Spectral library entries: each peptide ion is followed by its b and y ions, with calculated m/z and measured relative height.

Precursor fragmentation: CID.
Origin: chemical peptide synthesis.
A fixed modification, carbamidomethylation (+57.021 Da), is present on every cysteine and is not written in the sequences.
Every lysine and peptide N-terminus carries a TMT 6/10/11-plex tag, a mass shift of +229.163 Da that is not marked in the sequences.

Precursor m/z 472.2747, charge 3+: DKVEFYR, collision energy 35
175.119 19 y1
338.182 9 y2
345.197 16 b1
351.731 11 b2^2
401.265 11 b3^2
465.787 61 b4^2
485.251 26 y3
535.813 43 y6^2
539.321 70 b5^2
614.293 5 y4
620.853 100 b6^2
713.362 5 y5
1077.635 1 b5

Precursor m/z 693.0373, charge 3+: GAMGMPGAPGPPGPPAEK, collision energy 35
376.276 1 y1
385.734 2 y5^2
489.269 1 b3
511.298 13 y8^2
588.335 100 y10^2
623.853 1 y11^2
673.408 1 y4
677.331 11 b5
700.890 4 y13^2
770.461 4 y5
827.482 1 y6
831.405 1 b7
902.443 38 b8
924.535 3 y7
1021.588 4 y8
1056.517 4 b10
1175.662 2 y10

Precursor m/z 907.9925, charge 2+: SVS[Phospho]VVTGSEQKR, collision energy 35
317.202 6 b1
416.271 16 b2
467.269 2 y6^2
532.377 6 y2
567.327 3 y8^2
583.269 2 b3
616.862 6 y9^2
660.435 31 y3
682.337 3 b4
700.361 12 y10^2
749.895 10 y11^2
781.406 70 b5
789.478 18 y4
820.937 18 b11^2
876.510 100 y5
882.453 14 b6
933.531 29 y6
939.475 2 b7
1026.507 3 b8
1034.579 38 y7
1133.648 23 y8
1155.550 7 b9
1232.716 28 y9
1283.608 2 b10
1399.714 4 y10
1498.783 1 y11
1640.866 6 b11

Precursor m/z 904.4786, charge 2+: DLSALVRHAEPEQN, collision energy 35
345.197 24 b1
458.281 41 b2
487.215 22 y4
492.806 4 b7^2
545.313 11 b3
561.335 4 b8^2
596.807 15 y10^2
616.350 16 b4
632.326 2 y11^2
661.375 91 b10^2
675.842 2 y12^2
687.294 5 y6
709.901 8 b11^2
729.434 22 b5
732.384 7 y13^2
774.423 69 b12^2
824.353 30 y7
828.503 27 b6
838.452 100 b13^2
980.454 18 y8
984.604 22 b7
1079.523 9 y9
1121.663 11 b8
1192.700 26 b9
1263.644 5 y11
1321.743 73 b10
1350.676 20 y12
1463.760 17 y13
1547.838 2 b12

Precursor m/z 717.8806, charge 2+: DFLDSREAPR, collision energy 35
272.172 4 y2
343.209 17 y3
345.197 18 b1
358.196 11 y6^2
415.709 2 y7^2
472.251 5 y4
492.266 9 b2
545.786 100 y9^2
546.780 2 b7^2
582.298 3 b8^2
605.350 10 b3
628.353 2 y5
630.825 15 b9^2
720.377 10 b4
830.411 2 y7
943.496 2 y8
963.510 3 b6
1090.564 11 y9
1092.552 16 b7
1163.589 3 b8
1260.642 4 b9

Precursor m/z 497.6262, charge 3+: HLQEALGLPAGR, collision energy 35
200.619 2 y4^2
257.161 2 y5^2
303.178 2 y3
304.690 7 b3^2
342.214 4 y7^2
367.229 2 b1
369.211 17 b4^2
377.732 1 y8^2
400.230 55 y4
404.729 100 b5^2
461.271 39 b6^2
480.313 4 b2
489.782 56 b7^2
513.314 8 y5
546.324 34 b8^2
562.825 1 y11^2
570.336 54 y6
594.851 1 b9^2
608.372 3 b3
683.420 14 y7
737.414 2 b4
754.457 4 y8
808.451 6 b5
883.500 1 y9
978.557 2 b7
1091.641 1 b8

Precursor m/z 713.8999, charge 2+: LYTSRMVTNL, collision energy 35
343.254 12 b1
347.193 1 y3
425.753 9 b5^2
491.273 6 b6^2
506.318 8 b2
540.807 6 b7^2
577.301 4 y5
591.331 10 b8^2
607.365 6 b3
648.353 100 b9^2
694.397 3 b4
733.403 2 y6
820.435 5 y7
850.498 2 b5
921.482 10 y8
981.539 1 b6
1080.607 5 b7
1084.546 27 y9
1181.655 2 b8

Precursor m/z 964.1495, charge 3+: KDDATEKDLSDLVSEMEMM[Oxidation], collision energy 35
297.094 7 y2
351.731 5 b2^2
409.245 27 b3^2
557.177 7 y4
559.808 5 b6^2
587.428 7 b1
686.219 2 y5
702.455 14 b2
738.437 7 b7^2
773.251 45 y6
795.951 43 b8^2
817.482 16 b3
852.493 11 b9^2
872.320 7 y7
886.920 7 y13^2
888.519 7 b4
896.009 11 b10^2
953.522 11 b11^2
985.404 5 y8
1010.064 39 b12^2
1059.599 100 b13^2
1094.997 7 y17^2
1103.115 14 b14^2
1118.609 5 b6
1167.636 55 b15^2
1233.156 41 b16^2
1297.677 86 b17^2
1300.547 7 y11
1363.198 32 b18^2
1415.574 5 y12

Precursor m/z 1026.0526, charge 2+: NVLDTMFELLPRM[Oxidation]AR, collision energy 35
671.393 100 b4
690.860 12 y11^2
1179.592 25 b8
1380.713 25 y11

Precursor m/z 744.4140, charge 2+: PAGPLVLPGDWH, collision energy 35
342.156 17 y2
398.260 4 b2
455.282 4 b3
457.183 4 y3
514.204 2 y4
611.257 72 y5
665.418 13 b5
724.341 20 y6
764.487 44 b6
823.410 2 y7
877.571 100 b7
974.624 1 b8
1031.645 3 b9
1033.547 2 y9
1090.568 2 y10
1146.672 39 b10
1332.751 23 b11

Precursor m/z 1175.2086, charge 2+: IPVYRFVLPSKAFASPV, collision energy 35
343.254 4 b1
539.375 1 b3
824.493 1 y13^2
858.540 4 b5
880.055 17 b11^2
915.574 25 b12^2
948.572 2 y7
989.108 30 b13^2
1004.085 29 y16^2
1005.608 3 b6
1024.627 69 b14^2
1035.604 2 y8
1068.143 100 b15^2
1104.677 9 b7
1116.669 4 b16^2
1132.656 23 y9
1217.761 28 b8
1245.740 7 y10
1314.814 1 b9
1344.809 1 y11
1401.846 2 b10
1491.877 2 y12
1647.978 1 y13
1759.104 1 b11

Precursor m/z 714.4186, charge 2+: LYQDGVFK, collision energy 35
343.254 39 b1
376.276 53 y1
506.318 11 b2
523.344 25 y2
543.295 2 y7^2
622.413 7 y3
634.376 18 b3
679.434 100 y4
749.403 88 b4
794.461 18 y5
806.425 6 b5
905.493 23 b6
922.520 15 y6
1052.561 25 b7
1085.583 40 y7

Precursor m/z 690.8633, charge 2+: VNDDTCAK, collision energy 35
329.239 7 b1
376.276 7 y1
443.282 5 b2
447.313 7 y2
526.748 10 y7^2
558.308 36 b3
607.344 7 y3
673.335 100 b4
708.391 38 y4
774.383 3 b5
823.418 31 y5
934.414 4 b6
938.445 4 y6
1005.451 4 b7
1052.488 15 y7

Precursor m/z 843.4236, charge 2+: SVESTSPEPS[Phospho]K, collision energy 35
317.202 3 b1
376.276 27 y1
416.271 6 b2
477.231 2 y6^2
527.755 3 y7^2
543.274 15 y2
545.313 18 b3
571.271 4 y8^2
632.345 7 b4
635.792 4 y9^2
640.327 28 y3
685.326 4 y10^2
733.393 20 b5
769.369 17 y4
820.425 68 b6
866.422 19 y5
917.478 4 b7
953.454 6 y6
1046.520 100 b8
1054.502 2 y7
1141.534 6 y8
1143.573 1 b9
1270.577 1 y9
1310.571 2 b10
1369.645 1 y10